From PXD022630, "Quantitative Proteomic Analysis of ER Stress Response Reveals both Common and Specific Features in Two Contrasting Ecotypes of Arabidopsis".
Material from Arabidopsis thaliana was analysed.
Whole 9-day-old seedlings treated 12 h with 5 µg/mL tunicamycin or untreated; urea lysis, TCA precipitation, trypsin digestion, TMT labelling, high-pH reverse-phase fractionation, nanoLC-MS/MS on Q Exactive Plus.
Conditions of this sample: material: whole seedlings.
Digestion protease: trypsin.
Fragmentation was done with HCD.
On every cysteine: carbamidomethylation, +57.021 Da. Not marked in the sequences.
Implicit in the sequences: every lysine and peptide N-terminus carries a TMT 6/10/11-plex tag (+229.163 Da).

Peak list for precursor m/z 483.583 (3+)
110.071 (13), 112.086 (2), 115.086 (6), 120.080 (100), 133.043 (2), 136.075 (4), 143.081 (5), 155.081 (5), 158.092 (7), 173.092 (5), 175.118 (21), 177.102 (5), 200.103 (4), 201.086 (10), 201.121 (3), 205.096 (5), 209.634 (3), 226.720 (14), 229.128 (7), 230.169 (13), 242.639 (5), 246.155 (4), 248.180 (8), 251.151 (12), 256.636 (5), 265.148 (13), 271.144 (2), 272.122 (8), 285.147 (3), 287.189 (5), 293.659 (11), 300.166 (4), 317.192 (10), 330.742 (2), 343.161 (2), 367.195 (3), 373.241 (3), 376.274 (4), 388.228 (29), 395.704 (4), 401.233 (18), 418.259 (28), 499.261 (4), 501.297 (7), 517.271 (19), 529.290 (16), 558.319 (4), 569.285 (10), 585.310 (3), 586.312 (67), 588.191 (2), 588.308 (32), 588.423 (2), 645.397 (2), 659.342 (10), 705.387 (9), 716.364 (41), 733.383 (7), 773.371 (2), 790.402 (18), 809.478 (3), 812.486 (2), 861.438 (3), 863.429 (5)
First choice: GNQGFGAAEAAAR
ID confidence: 0.99
Alternatives: none close
Modified residues: only the fixed ones
Chemical formula: C58[13C]4H98N19[15N]O20
Matched intensity: 77%
Cleavages seen: 12 of 12
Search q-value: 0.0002
Measured neutral mass: 1447.727 Da
Fragment assignments: imm R-17 112.09, int AA-28 115.09, imm F 120.08, int AA 143.08, y(1)-17 158.09, int AE-28 173.09, y(1) 175.12, int GF-28 177.10, int GAA 200.10, int AE 201.09, int GF 205.10, y(2)-17 229.13, cleaved tag 230.17, y(2) 246.16, int AAE 272.12, b(1) 287.19, y(3)-17 300.17, y(3) 317.19, int AAEA 343.16, a(2) 373.24, y(4) 388.23, b(2) 401.23, y(5)-18 499.26, a(3) 501.30, y(5) 517.27, b(3) 529.29, a(4) 558.32, b(4)-17 569.29, b(4) 586.31, y(6) 588.31, y(7) 659.34, a(5) 705.39, y(8) 716.36, b(5) 733.38, b(6)-17 773.37, b(6) 790.40, b(7) 861.44, y(9) 863.43